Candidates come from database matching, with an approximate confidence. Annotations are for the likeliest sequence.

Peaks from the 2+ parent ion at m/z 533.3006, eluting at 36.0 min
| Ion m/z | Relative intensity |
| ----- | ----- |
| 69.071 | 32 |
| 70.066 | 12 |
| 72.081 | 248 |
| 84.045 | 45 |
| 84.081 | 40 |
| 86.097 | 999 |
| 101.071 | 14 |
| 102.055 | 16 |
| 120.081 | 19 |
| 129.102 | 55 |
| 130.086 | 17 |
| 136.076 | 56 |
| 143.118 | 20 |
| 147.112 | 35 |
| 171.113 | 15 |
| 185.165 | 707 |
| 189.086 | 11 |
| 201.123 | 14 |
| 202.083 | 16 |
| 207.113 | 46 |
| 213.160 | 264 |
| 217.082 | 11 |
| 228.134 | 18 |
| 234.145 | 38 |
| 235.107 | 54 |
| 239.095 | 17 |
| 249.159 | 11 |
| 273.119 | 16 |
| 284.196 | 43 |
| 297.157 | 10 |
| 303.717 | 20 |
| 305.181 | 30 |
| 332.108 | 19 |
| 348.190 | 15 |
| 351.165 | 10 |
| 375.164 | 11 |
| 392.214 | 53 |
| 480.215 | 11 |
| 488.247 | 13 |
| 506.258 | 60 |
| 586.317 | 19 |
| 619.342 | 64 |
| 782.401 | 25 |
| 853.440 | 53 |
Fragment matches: 147.112 = y1 +K | 234.145 = y2 +S | 305.181 = y3 +A | 392.214 = y4 +S | 506.258 = y5 +N | 619.342 = y6 +L | 782.401 = y7 +Y | 853.440 = y8 +A | 213.160 = b2 +IV | 284.196 = b3 +A | 129.102 = y1-H2O | 130.086 = y1-NH3 | 488.247 = y5-H2O | 185.165 = a2 | 143.118 = int(VA-CO) | 171.113 = int(VA) | 202.083 = int(NS) | 207.113 = int(AY-CO) | 228.134 = int(LN) | 235.107 = int(AY) | 273.119 = int(NSA) | 348.190 = int(AYL) | 72.081 = V immonium | 84.081 = K-NH3 immonium | 86.097 = L/I immonium | 136.076 = Y immonium
Call: IVAYLNSASK (near certain)
Monoisotopic mass: 1064.5866 Da
Error: +0.0 ppm
Intensity explained: 91%
Protein: Arabinogalactan endo-beta-1,4-galactanase (R53137_KAKDMLNK_00482, A0ABN9YN89)
Residues: 795-804
Species: Fructobacillus tropaeoli

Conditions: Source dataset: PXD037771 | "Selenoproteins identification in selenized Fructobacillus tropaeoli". Sample source (organism): Fructobacillus tropaeoli. The sample: strain: CRL 2034; material: cell-free extract; medium: MRSf; time: 24 h growth; extract: size-exclusion chromatography selenium peak fraction, trypsin digest. Peptides were produced with trypsin as the protease. Instrument: Q Exactive HF, HCD.